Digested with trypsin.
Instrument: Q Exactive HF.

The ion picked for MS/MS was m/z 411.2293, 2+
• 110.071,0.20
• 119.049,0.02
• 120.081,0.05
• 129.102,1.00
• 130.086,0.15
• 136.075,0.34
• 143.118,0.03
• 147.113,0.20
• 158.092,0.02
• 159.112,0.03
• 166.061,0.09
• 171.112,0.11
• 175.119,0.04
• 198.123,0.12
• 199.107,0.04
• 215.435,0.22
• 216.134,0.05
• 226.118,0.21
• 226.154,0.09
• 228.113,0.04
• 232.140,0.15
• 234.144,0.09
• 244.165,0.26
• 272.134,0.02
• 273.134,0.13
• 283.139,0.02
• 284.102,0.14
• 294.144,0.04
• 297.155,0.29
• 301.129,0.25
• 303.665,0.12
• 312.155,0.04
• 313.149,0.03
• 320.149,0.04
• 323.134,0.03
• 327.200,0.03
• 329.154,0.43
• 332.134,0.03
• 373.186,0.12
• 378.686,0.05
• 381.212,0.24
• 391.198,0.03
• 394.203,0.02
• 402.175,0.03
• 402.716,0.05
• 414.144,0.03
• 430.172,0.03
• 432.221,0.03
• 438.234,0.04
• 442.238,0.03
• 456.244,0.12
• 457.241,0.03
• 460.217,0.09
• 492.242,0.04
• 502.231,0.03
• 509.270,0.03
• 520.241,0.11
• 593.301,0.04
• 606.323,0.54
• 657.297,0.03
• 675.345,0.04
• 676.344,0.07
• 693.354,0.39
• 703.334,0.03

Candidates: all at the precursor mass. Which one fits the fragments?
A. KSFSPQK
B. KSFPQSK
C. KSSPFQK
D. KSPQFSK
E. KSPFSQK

D, KSPQFSK.

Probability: 99%
Interpreted peaks: 147.113 is y1 | 234.144 is y2 | 381.212 is y3 | 509.270 is y4 | 606.323 is y5 | 303.665 is y5(2+) | 693.354 is y6 | 216.134 is b2 | 675.345 is b6 | 129.102 is y1-18 | 130.086 is y1-17 | 492.242 is y4-17 | 198.123 is b2-18 | 199.107 is b2-17 | 402.716 is parent-17(2+) | 313.149 is int SPQ | 373.186 is int PQF | 460.217 is int SPQF | 120.081 is immonium F